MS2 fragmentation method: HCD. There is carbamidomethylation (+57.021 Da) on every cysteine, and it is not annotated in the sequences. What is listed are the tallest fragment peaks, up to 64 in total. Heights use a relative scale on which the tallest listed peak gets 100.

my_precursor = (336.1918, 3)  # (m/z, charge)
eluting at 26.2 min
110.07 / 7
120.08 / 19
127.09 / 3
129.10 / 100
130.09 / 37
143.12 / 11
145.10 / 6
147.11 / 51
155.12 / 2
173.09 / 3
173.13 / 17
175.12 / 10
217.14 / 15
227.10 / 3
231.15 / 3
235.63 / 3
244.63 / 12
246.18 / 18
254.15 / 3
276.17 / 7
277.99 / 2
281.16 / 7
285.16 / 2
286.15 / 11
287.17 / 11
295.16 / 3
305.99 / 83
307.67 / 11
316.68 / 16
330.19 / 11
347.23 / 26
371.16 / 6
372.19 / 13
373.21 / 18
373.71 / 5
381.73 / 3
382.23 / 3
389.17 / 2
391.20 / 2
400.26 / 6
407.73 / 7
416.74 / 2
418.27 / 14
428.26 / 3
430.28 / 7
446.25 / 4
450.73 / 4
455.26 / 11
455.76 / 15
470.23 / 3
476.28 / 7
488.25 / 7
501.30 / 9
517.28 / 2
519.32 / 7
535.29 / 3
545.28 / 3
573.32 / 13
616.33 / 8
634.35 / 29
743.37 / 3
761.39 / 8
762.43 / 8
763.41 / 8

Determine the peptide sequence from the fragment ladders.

The precursor has m/z 336.1918 and charge 3+, which gives a neutral mass of 1005.554 Da.

Here is the y series, read from the C-terminus and starting from water plus a proton (19.018):
y1 147.11: +128.09 = K
y2 246.18: +99.07 = V
y3 347.23: +101.05 = T
y4 418.27: +71.04 = A
y5 519.32: +101.05 = T
y6 634.35: +115.03 = D
y7 762.43: +128.08 = K
Interval from the last y ion to the full peptide (MH+): 244.13 = tentatively F + P, or L/I + M, order unknown

The b ladder begins at 1.007 (a proton) and is read from the N-terminus:
b 488.25: +487.24 = a gap, not read here
b 761.39: +273.14 = a gap, not read here
What is left from the last b ion to MH+ less water: 227.16 = tentatively K + V, order unknown

From these steps alone: [244.13]KDTATVK.

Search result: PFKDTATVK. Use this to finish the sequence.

244.13 = PF (calculated 244.121)
The peptide's calculated mass is 1005.549 Da.

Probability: 99%
Marked peaks:
immonium F 120.08
y1-H2O 129.10
y1-NH3 130.09
internal TA-CO 145.10
y1 147.11
internal TA 173.09
a2 217.14
b4-H2O^2+ 235.63
b4^2+ 244.63
y2 246.18
internal FK 276.17
b5-H2O^2+ 286.15
b5^2+ 295.16
parent-H2O^3+ 330.19
y3 347.23
b7-H2O^2+ 372.19
y7-NH3^2+ 373.21
y7^2+ 381.73
internal DTAT 389.17
internal FKD 391.20
y4-H2O 400.26
y4 418.27
y8-H2O^2+ 446.25
y8^2+ 455.26
b4 488.25
y5-H2O 501.30
y5 519.32
y6-H2O 616.33
y6 634.35
b7-H2O 743.37
b7 761.39
y7 762.43